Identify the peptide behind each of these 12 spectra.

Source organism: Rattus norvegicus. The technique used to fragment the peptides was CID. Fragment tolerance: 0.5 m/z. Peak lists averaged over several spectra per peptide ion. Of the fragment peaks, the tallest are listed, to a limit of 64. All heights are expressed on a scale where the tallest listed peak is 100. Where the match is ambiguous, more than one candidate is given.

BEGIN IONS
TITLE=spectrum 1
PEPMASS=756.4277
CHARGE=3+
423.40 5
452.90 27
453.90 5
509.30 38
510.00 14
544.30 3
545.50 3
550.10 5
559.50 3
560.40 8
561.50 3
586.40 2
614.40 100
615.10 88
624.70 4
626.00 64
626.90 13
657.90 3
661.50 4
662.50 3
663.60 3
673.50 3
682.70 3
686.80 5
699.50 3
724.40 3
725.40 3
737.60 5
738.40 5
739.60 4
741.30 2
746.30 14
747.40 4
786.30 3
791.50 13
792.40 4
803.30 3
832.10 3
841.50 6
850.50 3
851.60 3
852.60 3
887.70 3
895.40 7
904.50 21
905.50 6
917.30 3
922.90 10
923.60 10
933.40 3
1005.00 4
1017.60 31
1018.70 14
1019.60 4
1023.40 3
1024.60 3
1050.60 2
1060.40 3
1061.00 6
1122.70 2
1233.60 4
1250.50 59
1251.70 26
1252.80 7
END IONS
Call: HLDIAIQLLPEEPVLYYLK (almost certain, 99%)
Assigned peaks: 452.90 b8²⁺, 509.30 b9²⁺, 586.40 y4, 626.00 y10²⁺, 699.50 y5, 791.50 b7, 792.40 b7 isotope, 841.50 b15²⁺, 904.50 b8, 905.50 b8 isotope, 922.90 b16²⁺, 1017.60 b9, 1018.70 b9 isotope, 1250.50 y10, 1251.70 y10 isotope

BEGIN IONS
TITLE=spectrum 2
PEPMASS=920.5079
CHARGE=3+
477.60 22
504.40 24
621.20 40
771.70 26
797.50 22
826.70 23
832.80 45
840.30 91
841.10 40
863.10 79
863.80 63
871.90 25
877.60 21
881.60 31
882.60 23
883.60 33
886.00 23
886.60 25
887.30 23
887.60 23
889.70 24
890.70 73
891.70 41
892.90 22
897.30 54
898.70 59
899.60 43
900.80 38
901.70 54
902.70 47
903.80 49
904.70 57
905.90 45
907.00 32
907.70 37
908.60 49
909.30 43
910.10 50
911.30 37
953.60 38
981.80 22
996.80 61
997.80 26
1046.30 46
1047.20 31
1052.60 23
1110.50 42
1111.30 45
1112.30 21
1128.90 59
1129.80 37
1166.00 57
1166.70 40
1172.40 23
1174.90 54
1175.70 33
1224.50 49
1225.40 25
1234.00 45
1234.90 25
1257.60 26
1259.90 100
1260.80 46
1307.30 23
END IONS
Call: LKAVQEVLVTHGEDTADRPPVPIFK (almost certain, 99%)
Assigned peaks: 477.60 y8²⁺, 504.40 y4, 771.70 y14²⁺, 797.50 y7, 840.30 y15²⁺ or y23³⁺, 871.90 b24³⁺, 881.60 b8, 890.70 y16²⁺, 953.60 y8, 996.80 y18²⁺, 1046.30 y19²⁺, 1110.50 y20²⁺, 1128.90 b21²⁺, 1174.90 y21²⁺, 1224.50 y22²⁺, 1234.00 b23²⁺, 1259.90 y23²⁺, 1307.30 b24²⁺

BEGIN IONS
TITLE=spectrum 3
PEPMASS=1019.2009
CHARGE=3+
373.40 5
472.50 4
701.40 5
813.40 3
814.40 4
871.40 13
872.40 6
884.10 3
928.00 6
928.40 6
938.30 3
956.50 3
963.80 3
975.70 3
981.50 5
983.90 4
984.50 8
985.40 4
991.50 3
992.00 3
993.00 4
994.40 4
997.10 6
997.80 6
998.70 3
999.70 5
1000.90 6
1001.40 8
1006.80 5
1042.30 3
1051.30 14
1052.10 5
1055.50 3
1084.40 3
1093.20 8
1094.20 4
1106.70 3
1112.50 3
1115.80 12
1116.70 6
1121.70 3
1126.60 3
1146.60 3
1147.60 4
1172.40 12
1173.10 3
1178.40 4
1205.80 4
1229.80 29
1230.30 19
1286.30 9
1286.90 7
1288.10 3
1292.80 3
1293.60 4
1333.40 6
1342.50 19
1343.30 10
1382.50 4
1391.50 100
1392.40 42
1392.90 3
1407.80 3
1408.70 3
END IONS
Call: NC[+57.0215]PLIDLEAPSLLHQDLAALGINDVPTR (almost certain, 99%)
Assigned peaks: 701.40 y6, 814.40 y7, 871.40 y8, 872.40 y8 isotope, 984.50 y9, 985.40 y9 isotope, 1051.30 y20²⁺, 1055.50 y10, 1093.20 b20²⁺, 1115.80 y21²⁺, 1121.70 b21²⁺, 1126.60 y11, 1172.40 y22²⁺, 1229.80 y23²⁺, 1286.30 y24²⁺, 1292.80 b24²⁺, 1342.50 b25²⁺ or y25²⁺, 1391.50 y26²⁺

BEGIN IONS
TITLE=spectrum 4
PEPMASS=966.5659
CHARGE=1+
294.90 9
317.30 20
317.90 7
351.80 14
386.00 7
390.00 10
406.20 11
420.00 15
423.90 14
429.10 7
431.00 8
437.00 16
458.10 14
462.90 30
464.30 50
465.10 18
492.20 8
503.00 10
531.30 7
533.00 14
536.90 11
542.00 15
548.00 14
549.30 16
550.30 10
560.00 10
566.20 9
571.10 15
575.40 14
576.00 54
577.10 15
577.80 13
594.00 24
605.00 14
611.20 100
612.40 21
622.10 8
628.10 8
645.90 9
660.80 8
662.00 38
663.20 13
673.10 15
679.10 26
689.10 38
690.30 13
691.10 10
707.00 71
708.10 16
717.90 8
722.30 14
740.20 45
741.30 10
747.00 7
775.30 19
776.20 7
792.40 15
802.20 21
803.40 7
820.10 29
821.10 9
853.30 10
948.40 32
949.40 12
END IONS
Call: ILEFFGLK (almost certain, 99%)
Assigned peaks: 464.30 y4, 465.10 y4 isotope, 503.00 b4, 611.20 y5, 689.10 b6-H2O, 707.00 b6, 708.10 b6 isotope, 722.30 y6-H2O, 740.20 y6, 741.30 y6 isotope, 792.40 a7, 802.20 b7-H2O, 853.30 y7, 948.40 p-H2O

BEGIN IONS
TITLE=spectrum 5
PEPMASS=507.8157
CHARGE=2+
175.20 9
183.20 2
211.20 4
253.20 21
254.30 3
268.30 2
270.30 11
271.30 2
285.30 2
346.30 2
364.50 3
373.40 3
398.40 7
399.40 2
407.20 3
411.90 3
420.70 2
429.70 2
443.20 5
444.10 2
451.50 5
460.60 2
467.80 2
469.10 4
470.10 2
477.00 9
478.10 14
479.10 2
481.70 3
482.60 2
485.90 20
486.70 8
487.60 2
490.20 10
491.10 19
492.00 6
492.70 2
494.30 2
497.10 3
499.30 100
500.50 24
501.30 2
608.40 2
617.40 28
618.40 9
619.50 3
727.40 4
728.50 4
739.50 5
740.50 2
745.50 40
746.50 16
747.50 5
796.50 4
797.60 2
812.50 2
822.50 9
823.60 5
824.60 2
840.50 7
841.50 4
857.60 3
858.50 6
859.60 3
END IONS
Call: IRKPLMTR (almost certain, 99%)
Assigned peaks: 175.20 y1, 253.20 b2-NH3, 270.30 b2, 398.40 b3, 399.40 b3 isotope, 407.20 y3, 499.30 p-H2O²⁺, 608.40 b5, 617.40 y5, 618.40 y5 isotope, 727.40 y6-H2O, 739.50 b6, 740.50 b6 isotope, 745.50 y6, 746.50 y6 isotope, 822.50 b7-H2O, 840.50 b7, 841.50 b7 isotope

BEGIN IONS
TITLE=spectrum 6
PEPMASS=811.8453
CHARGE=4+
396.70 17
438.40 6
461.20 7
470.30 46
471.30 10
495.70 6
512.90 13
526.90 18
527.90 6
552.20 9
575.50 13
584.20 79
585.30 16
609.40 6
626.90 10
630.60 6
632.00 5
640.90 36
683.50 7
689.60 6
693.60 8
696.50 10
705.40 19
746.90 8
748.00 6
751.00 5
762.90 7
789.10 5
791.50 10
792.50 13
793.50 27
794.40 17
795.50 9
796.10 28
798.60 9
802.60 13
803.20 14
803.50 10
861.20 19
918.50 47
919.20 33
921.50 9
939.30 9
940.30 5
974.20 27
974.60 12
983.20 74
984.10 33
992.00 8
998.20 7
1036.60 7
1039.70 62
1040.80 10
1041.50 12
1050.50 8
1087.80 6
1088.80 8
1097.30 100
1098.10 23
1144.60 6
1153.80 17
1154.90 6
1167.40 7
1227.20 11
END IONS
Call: HDGHDDDM[+15.9949]IDIEDDLDDVIEEVEDSKSK (almost certain, 99%)
Assigned peaks: 396.70 b7²⁺ or y7²⁺, 470.30 b8²⁺, 526.90 b9²⁺, 584.20 b10²⁺, 640.90 b11²⁺, 689.60 y12²⁺, 693.60 y18³⁺ or y6, 705.40 b12²⁺, 746.90 y13²⁺, 762.90 b13²⁺, 792.50 y7, 803.20 y14²⁺, 861.20 y15²⁺, 918.50 y16²⁺, 921.50 y8, 939.30 b8, 940.30 b8 isotope, 983.20 y17²⁺, 992.00 b17²⁺, 998.20 y26³⁺, 1036.60 y27³⁺, 1039.70 y18²⁺, 1041.50 b18²⁺, 1050.50 y9, 1097.30 y19²⁺, 1144.60 y20-H2O²⁺, 1153.80 y20²⁺ or b20-H2O²⁺, 1167.40 b10, 1227.20 y21²⁺ or b21²⁺

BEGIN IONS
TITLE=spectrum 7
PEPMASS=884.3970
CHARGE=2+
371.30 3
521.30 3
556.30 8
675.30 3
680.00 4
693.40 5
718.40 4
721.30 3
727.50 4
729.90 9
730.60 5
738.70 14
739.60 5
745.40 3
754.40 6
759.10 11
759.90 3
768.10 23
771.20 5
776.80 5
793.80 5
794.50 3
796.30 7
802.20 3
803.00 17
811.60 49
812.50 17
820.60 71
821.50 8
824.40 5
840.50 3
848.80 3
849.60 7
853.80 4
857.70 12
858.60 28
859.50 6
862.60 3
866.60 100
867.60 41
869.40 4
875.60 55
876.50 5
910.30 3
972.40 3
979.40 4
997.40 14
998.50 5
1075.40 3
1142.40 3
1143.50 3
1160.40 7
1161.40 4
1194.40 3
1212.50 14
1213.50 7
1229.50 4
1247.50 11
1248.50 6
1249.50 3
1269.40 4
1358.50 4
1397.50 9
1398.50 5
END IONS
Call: KYTQSYSNCHGQHSK (almost certain, 99%)
Assigned peaks: 371.30 y3, 521.30 b4, 556.30 y5, 675.30 y6-H2O, 693.40 y6, 729.90 y13-H2O²⁺, 738.70 y13²⁺, 754.40 b6-NH3, 768.10 b13²⁺, 771.20 b6, 796.30 y7, 811.60 b14²⁺ or y14-H2O²⁺, 820.60 y14²⁺, 840.50 b7-H2O, 875.60 p-H2O²⁺, 910.30 y8, 972.40 b8, 979.40 y9-H2O, 997.40 y9, 998.50 y9 isotope, 1075.40 b9, 1142.40 y10-H2O, 1160.40 y10, 1161.40 y10 isotope, 1194.40 b10-H2O, 1212.50 b10, 1213.50 b10 isotope, 1229.50 y11-H2O, 1247.50 y11, 1248.50 y11 isotope, 1269.40 b11, 1358.50 y12-NH3, 1397.50 b12, 1398.50 b12 isotope

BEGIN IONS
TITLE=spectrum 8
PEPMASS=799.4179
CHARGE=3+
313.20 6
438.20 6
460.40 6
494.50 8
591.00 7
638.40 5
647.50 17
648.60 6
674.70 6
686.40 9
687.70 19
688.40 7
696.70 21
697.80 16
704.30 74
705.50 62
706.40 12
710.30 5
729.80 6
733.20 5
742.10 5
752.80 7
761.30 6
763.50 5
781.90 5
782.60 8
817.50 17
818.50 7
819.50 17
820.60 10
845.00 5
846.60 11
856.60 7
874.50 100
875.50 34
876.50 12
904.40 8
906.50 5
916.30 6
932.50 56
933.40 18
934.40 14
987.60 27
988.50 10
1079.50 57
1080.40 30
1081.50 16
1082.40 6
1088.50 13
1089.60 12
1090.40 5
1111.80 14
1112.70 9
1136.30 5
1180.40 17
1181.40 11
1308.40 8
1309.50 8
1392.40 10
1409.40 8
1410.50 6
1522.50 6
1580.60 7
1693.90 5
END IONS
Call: [+42.0106]-MDFLRNLFTQTLGLGSQKER (almost certain, 99%)
Assigned peaks: 494.50 y9²⁺, 591.00 b9²⁺, 647.50 y5, 648.60 y5 isotope, 686.40 y6-H2O, 688.40 b5-NH3, 704.30 y6, 733.20 y13²⁺, 817.50 y7, 818.50 y7 isotope, 819.50 b6, 820.60 b6 isotope, 846.60 y15²⁺, 856.60 y8-H2O, 874.50 y8, 932.50 b7, 933.40 b7 isotope, 987.60 y9, 988.50 y9 isotope, 1079.50 b8, 1080.40 b8 isotope, 1088.50 y10, 1111.80 b19²⁺, 1180.40 b9, 1181.40 b9 isotope

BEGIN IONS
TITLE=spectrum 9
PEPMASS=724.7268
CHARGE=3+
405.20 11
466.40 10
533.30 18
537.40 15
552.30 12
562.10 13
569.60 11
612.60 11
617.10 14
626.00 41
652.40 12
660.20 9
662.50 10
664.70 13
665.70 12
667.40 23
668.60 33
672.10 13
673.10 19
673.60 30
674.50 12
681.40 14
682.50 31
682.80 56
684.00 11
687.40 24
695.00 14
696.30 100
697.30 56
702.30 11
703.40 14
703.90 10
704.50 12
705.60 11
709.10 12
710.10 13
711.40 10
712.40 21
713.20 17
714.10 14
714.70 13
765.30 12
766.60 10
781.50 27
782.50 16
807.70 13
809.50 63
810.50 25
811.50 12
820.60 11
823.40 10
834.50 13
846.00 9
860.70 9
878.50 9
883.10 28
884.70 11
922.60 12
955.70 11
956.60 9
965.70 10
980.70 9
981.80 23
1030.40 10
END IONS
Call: LPILRSTPEDQILYQTER (almost certain, 99%)
Assigned peaks: 405.20 y3, 533.30 y4, 562.10 b10²⁺, 626.00 b11²⁺, 662.50 b6-H2O, 682.80 b12²⁺, 696.30 y5, 697.30 y5 isotope, 781.50 b7, 782.50 b7 isotope, 809.50 y6, 810.50 y6 isotope, 820.60 b14²⁺, 878.50 b8, 884.70 b15²⁺, 922.60 y7, 981.80 y16²⁺, 1030.40 y17²⁺

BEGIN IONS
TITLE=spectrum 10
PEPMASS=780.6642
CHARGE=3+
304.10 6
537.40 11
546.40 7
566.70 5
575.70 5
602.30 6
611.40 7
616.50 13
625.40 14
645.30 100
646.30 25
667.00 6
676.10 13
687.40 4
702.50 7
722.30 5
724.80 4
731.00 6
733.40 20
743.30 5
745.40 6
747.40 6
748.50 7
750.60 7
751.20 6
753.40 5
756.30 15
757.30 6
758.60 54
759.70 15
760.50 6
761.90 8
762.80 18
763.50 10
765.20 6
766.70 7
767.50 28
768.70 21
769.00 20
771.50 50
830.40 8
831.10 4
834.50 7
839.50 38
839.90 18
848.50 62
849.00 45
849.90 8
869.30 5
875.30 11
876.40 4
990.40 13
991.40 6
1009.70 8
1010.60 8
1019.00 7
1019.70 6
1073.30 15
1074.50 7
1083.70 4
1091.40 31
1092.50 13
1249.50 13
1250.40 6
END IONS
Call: KAISEDSGC[+57.0215]DSVTDTEPEDER (highly likely, 90%)
Assigned peaks: 304.10 y2, 566.70 b11-H2O²⁺, 575.70 b11²⁺, 616.50 b12-H2O²⁺, 625.40 b12²⁺, 645.30 y5, 646.30 y5 isotope, 676.10 b13²⁺, 733.40 b14²⁺, 756.30 y6-H2O, 839.50 b16-H2O²⁺, 848.50 b16²⁺, 849.00 y15²⁺, 875.30 y7, 876.40 y7 isotope, 990.40 y8, 991.40 y8 isotope, 1019.00 b19²⁺, 1091.40 y9, 1092.50 y9 isotope, 1249.50 b12, 1250.40 b12 isotope

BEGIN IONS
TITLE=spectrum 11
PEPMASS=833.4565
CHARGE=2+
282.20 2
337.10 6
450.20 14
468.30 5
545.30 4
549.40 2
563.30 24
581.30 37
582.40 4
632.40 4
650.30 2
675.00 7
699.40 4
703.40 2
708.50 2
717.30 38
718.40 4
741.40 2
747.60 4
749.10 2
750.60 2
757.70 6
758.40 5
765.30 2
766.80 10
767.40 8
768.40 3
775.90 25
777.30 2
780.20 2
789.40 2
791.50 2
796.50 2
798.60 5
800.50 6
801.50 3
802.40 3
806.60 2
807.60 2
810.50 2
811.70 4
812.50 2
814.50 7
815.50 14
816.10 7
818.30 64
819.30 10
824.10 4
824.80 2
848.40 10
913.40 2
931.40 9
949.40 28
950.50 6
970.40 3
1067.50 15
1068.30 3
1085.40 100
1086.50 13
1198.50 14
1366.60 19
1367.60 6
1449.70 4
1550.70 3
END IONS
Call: ISVPALPGLTPSSTQTP (almost certain, 99%)
Assigned peaks: 282.20 b3-H2O, 450.20 b5-H2O, 468.30 b5, 563.30 b6-H2O, 581.30 b6, 582.40 b6 isotope, 650.30 a7, 717.30 y7, 718.40 y7 isotope, 818.30 y8, 819.30 y8 isotope, 848.40 b9, 913.40 y9-H2O, 931.40 y9, 949.40 b10, 950.50 b10 isotope, 970.40 y10-H2O, 1067.50 y11-H2O, 1068.30 y11-H2O isotope, 1085.40 y11, 1086.50 y11 isotope, 1198.50 y12, 1366.60 y14, 1367.60 y14 isotope, 1449.70 b15, 1550.70 b16

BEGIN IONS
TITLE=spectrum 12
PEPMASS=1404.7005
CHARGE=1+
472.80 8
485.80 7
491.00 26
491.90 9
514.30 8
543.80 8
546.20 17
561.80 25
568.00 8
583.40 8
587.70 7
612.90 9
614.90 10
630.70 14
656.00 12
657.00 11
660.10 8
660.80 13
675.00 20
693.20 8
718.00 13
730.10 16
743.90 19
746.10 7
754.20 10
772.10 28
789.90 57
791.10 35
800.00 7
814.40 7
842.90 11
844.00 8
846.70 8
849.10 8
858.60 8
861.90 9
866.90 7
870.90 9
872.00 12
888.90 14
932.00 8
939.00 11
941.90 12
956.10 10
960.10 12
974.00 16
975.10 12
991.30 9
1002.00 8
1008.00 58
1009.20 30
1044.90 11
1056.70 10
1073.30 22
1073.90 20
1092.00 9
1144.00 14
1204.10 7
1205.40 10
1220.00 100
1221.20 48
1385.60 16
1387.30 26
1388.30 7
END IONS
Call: LAPDYDALDVANK (almost certain, 98%)
Assigned peaks: 675.00 b6, 718.00 a7, 730.10 y7, 746.10 b7, 956.10 b9-H2O, 974.00 b9, 975.10 b9 isotope, 1008.00 y9, 1073.30 b10